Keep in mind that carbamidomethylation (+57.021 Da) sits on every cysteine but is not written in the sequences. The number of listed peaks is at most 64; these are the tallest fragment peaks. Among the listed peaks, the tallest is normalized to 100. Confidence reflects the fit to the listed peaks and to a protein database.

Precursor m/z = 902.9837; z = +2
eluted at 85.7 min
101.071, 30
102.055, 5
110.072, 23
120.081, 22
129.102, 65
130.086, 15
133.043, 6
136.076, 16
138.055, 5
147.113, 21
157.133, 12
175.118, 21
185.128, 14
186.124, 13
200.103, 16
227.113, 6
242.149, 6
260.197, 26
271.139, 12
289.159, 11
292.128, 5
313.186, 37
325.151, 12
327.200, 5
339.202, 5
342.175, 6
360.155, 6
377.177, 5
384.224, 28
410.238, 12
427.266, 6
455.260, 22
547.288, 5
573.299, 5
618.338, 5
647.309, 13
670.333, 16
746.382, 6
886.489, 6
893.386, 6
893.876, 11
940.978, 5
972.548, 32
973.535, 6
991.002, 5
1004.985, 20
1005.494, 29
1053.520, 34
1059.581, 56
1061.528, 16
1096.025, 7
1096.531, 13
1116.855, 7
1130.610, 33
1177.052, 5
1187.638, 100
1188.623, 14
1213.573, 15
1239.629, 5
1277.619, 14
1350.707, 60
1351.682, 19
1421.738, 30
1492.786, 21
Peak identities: [(1187.638, "y13"), (1350.707, "y14"), (1059.581, "y11"), (313.186, "b3"), (1130.610, "y12"), (972.548, "y10"), (1421.738, "y15"), (101.071, "immonium Q"), (384.224, "b4"), (455.260, "b5"), (175.118, "y1"), (1492.786, "y16"), (200.103, "internal-QA"), (136.076, "immonium Y"), (185.128, "b2"), (157.133, "a2"), (271.139, "internal-QAA"), (746.382, "b8"), (242.149, "internal-LQ"), (427.266, "a5"), (292.128, "internal-AYG")]
Suggested sequence: ALQAAYGASAPSVTSAALR
Estimated probability: 0.99
Elemental formula: C78H129N23O26; Calculated monoisotopic mass: 1803.9479 Da; Precursor mass error: +2.7 ppm; Species: Homo sapiens; Precursor neutral mass: 1803.953 Da; Residues whose order the peaks leave open: A1-L2, A10-L18

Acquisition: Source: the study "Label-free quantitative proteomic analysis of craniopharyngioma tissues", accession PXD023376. Taxonomy: Homo sapiens. Frozen tumor tissue digested with trypsin; label-free nanoLC-MS/MS on Ultimate 3000 RSLC with EASY-Spray C18 50 cm column coupled to Q Exactive Plus, data-dependent top-15 HCD acquisition. Recorded for this sample: material: tumor tissue; clinical group: adamantinomatous craniopharyngioma. Proteins were proteolysed with trypsin. Which instrument and fragmentation? Q Exactive Plus and HCD.